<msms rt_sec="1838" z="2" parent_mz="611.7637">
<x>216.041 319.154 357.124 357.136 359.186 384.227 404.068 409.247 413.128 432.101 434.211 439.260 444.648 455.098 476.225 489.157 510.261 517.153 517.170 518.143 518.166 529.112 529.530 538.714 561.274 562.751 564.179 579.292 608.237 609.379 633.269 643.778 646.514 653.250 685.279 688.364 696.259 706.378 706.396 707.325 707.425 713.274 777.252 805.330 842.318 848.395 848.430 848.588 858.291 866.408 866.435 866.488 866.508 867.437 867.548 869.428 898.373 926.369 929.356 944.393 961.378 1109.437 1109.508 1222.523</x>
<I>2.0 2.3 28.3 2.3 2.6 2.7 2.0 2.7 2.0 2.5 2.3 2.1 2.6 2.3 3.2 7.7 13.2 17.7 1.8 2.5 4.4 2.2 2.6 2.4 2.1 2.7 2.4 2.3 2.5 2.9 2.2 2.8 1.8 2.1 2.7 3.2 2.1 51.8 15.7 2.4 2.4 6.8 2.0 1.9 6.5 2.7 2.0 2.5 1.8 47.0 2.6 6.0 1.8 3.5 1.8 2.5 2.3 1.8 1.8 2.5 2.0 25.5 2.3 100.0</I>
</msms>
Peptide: LY[+79.9663]C[+57.0215]PVEFSK (prob. 99%)
Modifications: phosphorylation on Y2 and carbamidomethylation on C3; Error: -1.0 ppm; Cleavages seen: 5 of 8; From protein: Spermine synthase (SMS, P52788); Location: 335-343
Fragment ions: y(4) 510.261, y(6) 706.378, y(7) 866.408, y(8) 1109.437, b(2) 357.124, b(3) 517.153, b(5) 713.274, b(6) 842.318, y(6)-18 688.364, y(7)-18 848.395, a(3) 489.157, a(5) 685.279, precursor 1222.523, int(Y[+79.9663]C[+57.0215]) 404.068, imm. Y(ph) 216.041

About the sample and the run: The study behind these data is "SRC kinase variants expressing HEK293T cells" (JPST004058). Species of origin: Homo sapiens. Digestion was done with trypsin.